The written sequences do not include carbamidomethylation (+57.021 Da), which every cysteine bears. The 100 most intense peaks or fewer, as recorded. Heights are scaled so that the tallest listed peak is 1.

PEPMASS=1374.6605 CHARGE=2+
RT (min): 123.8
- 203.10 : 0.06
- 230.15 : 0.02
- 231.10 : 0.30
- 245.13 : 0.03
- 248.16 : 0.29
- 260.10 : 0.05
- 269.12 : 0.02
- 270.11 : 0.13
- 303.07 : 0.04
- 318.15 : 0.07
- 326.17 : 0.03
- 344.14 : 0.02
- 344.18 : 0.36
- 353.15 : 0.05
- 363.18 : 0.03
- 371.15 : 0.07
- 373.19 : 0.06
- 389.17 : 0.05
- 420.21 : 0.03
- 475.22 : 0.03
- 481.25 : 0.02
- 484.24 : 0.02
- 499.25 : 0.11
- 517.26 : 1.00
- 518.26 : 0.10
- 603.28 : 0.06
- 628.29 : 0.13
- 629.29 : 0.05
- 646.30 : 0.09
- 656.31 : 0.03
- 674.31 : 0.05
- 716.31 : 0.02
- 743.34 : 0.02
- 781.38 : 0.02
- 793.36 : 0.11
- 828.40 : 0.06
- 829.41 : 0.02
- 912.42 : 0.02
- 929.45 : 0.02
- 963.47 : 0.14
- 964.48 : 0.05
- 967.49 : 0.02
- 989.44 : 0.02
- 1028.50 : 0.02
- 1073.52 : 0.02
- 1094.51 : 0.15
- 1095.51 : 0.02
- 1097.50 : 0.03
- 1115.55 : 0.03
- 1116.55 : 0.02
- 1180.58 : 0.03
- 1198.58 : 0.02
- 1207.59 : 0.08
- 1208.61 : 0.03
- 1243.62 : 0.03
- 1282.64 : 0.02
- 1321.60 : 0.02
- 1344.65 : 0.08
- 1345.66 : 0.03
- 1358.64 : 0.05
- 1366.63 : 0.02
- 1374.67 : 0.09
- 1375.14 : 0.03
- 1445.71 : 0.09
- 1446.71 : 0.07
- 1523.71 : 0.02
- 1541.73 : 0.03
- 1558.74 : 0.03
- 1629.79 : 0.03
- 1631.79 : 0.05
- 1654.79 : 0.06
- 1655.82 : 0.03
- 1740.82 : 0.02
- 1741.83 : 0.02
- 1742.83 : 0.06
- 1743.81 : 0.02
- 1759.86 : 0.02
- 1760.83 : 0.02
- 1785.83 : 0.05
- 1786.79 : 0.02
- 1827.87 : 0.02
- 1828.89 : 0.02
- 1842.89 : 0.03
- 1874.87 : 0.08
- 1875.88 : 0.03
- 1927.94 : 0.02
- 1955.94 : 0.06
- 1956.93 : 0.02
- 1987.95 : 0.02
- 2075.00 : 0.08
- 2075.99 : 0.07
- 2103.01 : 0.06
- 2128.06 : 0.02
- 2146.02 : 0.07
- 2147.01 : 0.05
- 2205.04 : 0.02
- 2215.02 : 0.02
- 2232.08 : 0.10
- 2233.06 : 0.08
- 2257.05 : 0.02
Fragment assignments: y2 +TK at 248.16 | y3 +D at 363.18 | y4 +G at 420.21 | y5 +P at 517.26 | y6 +E at 646.30 | y7 +F at 793.36 | y9 +GL at 963.47 | y10 +M at 1094.51 | y11 +L at 1207.59 | y12 +H at 1344.65 | y13 +T at 1445.71 | y15 +SV at 1631.79 | y16 +Q at 1759.86 | y17 +D at 1874.87 | y18 +L at 1987.95 | y19 +S at 2075.00 | y20 +A at 2146.02 | y20^2+ at 1073.52 | b2 +TE at 231.10 | b3 +L at 344.18 | b4 +M at 475.22 | b5 +Q at 603.28 | b6 +A at 674.31 | b9 +SLD at 989.44 | b14 at 1541.73 | b15 +L at 1654.79 | b16 +M at 1785.83 | b17 +G at 1842.89 | b18 +L at 1955.94 | b19 +F at 2103.01 | b20 +E at 2232.08 | y2-H2O at 230.15 | y5-H2O at 499.25 | y6-H2O at 628.29 | y16-NH3 at 1742.83 | y17-NH3^2+ at 929.45 | y20-H2O at 2128.06 | y21-NH3 at 2257.05 | b3-H2O at 326.17 | b6-H2O at 656.31 | b7-H2O at 743.34 | b14-H2O at 1523.71 | b20-NH3 at 2215.02 | a2 at 203.10 | a18 at 1927.94 | internal LM at 245.13 | internal MQ at 260.10 | internal PGD at 270.11 | internal PGDT at 371.15 | internal LMQ at 373.19 | y5 M+1 at 518.26 | y6-H2O M+1 at 629.29 | y9 M+1 at 964.48 | y10 M+1 at 1095.51 | y12 M+1 at 1345.66 | y13 M+1 at 1446.71 | y17 M+1 at 1875.88 | b18 M+1 at 1956.93 | y19 M+1 at 2075.99 | y20 M+1 at 2147.01
Sequences that fit:
1) TELMQASLDQSVTHLMGLFEPGDTK (confident)
Modifications: none
Formula: C118H190N30O41S2
Calculated monoisotopic mass: 2747.3146 Da
Precursor error: -3.0 ppm
Backbone bonds with an ion: 21 of 24
Precursor neutral mass: 2747.306 Da
Order not shown by the fragments: T1-E2, S11-V12, T24-K25

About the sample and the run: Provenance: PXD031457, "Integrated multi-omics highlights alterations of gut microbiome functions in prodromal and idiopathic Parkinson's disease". Protease used: trypsin. The mass spectrometer was Q Exactive HF.